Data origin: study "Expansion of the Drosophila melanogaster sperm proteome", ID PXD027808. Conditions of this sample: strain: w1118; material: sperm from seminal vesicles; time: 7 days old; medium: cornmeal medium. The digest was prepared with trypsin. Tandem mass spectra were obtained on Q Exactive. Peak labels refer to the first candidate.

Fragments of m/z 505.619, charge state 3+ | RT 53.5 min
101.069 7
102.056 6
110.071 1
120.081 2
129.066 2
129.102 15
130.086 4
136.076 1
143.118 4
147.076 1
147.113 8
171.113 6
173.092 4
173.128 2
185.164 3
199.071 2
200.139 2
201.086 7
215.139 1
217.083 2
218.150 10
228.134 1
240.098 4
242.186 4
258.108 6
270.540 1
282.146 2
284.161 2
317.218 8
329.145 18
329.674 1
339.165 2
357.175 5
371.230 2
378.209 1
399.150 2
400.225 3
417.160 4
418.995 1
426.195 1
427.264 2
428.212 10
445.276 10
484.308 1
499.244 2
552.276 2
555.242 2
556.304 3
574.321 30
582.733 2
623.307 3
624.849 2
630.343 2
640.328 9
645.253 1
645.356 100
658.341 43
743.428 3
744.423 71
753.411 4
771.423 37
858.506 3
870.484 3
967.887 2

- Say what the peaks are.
  - 101.069: imm. Q
- 102.056: imm. E
- 129.102: y1-H2O
- 130.086: y1-NH3
- 143.118: internal VA-CO
- 147.113: y1
- 171.113: internal VA
- 173.092: internal EA-CO
- 199.071: internal SE-H2O
- 200.139: y2-H2O
- 201.086: internal EA
- 217.083: internal SE
- 218.150: y2
- 228.134: internal QV
- 240.098: internal EQ-H2O
- 242.186: b2
- 258.108: internal EQ
- 317.218: y3
- 329.145: internal AEQ
- 329.674: b6²⁺
- 339.165: internal EQV-H2O
- 357.175: internal EQV
- 371.230: b3
- 417.160: internal EASE
- 427.264: y4-H2O
- 428.212: internal VAEQ
- 445.276: y4
- 556.304: y5-H2O
- 574.321: y5
- 630.343: a6
- 640.328: b6-H2O
- 645.356: y6
- 658.341: b6
- 743.428: a7
- 744.423: y7
- 753.411: b7-H2O
- 771.423: b7
- 870.484: b8

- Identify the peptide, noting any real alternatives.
  LKEASEIVAEQVAK
Reliability: 99%

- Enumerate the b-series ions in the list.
  b2, b3, b6, b7 and b8.

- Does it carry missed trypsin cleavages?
  1 in total, after K2.

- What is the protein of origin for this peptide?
  Dynein axonemal heavy chain 7 (Dhc36C, A0A6H2EJG3), residues 2604 to 2617.